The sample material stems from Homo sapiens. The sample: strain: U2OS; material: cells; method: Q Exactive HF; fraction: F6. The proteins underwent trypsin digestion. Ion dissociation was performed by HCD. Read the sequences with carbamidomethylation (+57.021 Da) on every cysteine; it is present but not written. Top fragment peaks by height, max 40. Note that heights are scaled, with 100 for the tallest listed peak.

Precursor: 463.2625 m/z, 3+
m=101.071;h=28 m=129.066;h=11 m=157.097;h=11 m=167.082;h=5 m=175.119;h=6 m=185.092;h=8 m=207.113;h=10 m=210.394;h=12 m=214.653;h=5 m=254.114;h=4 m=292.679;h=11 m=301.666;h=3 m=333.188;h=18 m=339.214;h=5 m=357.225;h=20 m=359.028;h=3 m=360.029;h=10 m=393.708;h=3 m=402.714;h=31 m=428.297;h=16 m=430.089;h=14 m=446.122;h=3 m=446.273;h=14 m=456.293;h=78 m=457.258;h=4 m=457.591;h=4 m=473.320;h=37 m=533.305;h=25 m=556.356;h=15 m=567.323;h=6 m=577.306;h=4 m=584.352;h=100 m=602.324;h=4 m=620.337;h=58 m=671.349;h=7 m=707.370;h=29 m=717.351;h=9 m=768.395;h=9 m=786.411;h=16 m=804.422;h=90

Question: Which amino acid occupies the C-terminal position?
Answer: Arginine [R].

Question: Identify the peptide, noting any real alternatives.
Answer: RISVQPSSSLSAR, probability 99%

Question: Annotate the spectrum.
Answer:
- Imm-Q, 101.07
- PS-CO internal, 157.10
- PS-H2O internal, 167.08
- y1, 175.12
- PS internal, 185.09
- b5^2, 292.68
- y6-H2O^2, 301.67
- y3, 333.19
- b3-H2O, 339.21
- b3, 357.23
- y8-H2O^2, 393.71
- y8^2, 402.71
- a4, 428.30
- y4, 446.27
- b4, 456.29
- precursor-H2O^3, 457.26
- precursor-H2O^3+i, 457.59
- y5, 533.31
- a5, 556.36
- b5-NH3, 567.32
- b5, 584.35
- y6-H2O, 602.32
- y6, 620.34
- y7, 707.37
- y8-H2O, 786.41
- y8, 804.42